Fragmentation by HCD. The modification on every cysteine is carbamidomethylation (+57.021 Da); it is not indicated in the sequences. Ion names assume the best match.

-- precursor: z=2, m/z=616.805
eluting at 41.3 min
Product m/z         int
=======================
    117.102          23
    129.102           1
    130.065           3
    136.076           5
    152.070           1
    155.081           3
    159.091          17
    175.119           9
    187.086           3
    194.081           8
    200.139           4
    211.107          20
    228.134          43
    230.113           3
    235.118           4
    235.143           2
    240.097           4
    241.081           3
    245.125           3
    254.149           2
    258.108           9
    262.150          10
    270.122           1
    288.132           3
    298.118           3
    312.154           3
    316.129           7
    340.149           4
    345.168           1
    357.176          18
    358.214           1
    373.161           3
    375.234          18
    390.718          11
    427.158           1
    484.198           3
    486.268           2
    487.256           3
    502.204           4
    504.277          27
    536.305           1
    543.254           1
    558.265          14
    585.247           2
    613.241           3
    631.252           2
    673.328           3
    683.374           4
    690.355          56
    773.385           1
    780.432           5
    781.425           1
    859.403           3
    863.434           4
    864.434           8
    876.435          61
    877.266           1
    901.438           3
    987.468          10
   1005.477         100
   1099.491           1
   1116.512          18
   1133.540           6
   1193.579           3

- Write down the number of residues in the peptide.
  9 residues in total.

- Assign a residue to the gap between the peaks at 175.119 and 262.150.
  Observed 87.031, residue mass 87.032, matched to serine (S).

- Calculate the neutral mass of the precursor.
  1231.595 Da. Working: subtract the proton mass 1.00728 from the m/z, then multiply by 2.

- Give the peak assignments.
  175.119: y1
262.150: y2
375.234: y3
504.277: y4
690.355: y5
876.435: y6
1005.477: y7
1133.540: y8
228.134: b2
357.176: b3
543.254: b4
245.125: y2-NH3
486.268: y4-H2O
673.328: y5-NH3
859.403: y6-NH3
987.468: y7-H2O
1116.512: y8-NH3
558.265: y8-H2O++
211.107: b2-NH3
340.149: b3-NH3
200.139: a2
230.113: internal-QE-CO
240.097: internal-QE-H2O
258.108: internal-QE
288.132: internal-EW-CO
298.118: internal-EW-H2O
316.129: internal-EW
484.198: internal-EWW-H2O
502.204: internal-EWW
631.252: internal-EWWE
159.091: imm. W

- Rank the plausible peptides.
  1) VQEWWELSR (99%)

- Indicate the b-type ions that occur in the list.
  b2, b3 and b4.